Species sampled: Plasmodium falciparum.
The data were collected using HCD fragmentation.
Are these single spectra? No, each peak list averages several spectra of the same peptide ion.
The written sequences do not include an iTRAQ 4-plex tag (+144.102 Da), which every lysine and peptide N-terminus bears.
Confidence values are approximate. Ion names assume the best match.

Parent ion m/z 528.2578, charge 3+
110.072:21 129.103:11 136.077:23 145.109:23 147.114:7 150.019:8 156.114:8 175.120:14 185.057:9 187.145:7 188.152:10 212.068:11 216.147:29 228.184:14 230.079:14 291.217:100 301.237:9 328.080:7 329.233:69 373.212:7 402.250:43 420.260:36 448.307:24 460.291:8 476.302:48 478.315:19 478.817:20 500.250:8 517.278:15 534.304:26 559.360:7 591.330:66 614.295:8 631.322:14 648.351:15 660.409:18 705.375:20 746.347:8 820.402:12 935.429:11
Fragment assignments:
- 291.22: y1 +K
- 420.26: y2 +E
- 534.30: y3 +N
- 648.35: y4 +N
- 216.15: b1 +A
- 329.23: b2 +L
- 476.30: b3 +F
- 591.33: b4 +D
- 705.38: b5 +N
- 820.40: b6 +D
- 935.43: b7 +D
- 402.25: y2-H2O
- 517.28: y3-NH3
- 631.32: y4-NH3
- 746.35: y5-NH3
- 188.15: a1
- 301.24: a2
- 448.31: a3
- 230.08: int. DN
- 145.11: cleaved tag
Hits:
1. ALFDNDDNNEK 0.99
Modified residues: only the fixed ones
Formula: C61[13C]6H103N17[15N]2O25
Theoretical neutral mass: 1581.7514 Da
Bond coverage: 10 of 10
Order taken from the database: none